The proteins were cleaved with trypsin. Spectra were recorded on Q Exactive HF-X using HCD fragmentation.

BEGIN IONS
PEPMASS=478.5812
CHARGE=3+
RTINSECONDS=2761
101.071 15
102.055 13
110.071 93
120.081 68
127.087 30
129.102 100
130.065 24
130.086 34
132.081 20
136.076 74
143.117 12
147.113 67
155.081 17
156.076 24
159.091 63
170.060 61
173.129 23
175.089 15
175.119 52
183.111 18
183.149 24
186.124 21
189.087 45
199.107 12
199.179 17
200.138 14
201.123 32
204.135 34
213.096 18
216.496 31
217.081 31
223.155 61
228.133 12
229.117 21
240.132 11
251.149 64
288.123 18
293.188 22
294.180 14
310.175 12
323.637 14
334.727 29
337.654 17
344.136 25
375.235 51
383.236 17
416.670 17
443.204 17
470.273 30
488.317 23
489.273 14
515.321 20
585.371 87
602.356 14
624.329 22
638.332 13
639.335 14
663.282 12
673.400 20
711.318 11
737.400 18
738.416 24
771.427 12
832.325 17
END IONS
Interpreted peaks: y1+ = 175.119, y3+ = 375.235, y4+ = 488.317, y5+ = 585.371, y5++ = 293.188, y7+ = 771.427, y12++ = 624.329, b5-NH3++ = 288.123, b6-NH3++ = 323.637, b8-NH3+ = 832.325, b8-NH3++ = 416.670, Imm-H = 110.071, Imm-W = 159.091
Candidate: WGPNHAADPIVTR
Assignment confidence: 99%
Could also be: -
Modifications: none | Elemental formula: C64H96N20O18 | Calculated mass: 1432.7211 Da | Error: +0.4 ppm | Cleavages seen: 6 of 12 | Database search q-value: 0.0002 | Observed mass: 1432.722 Da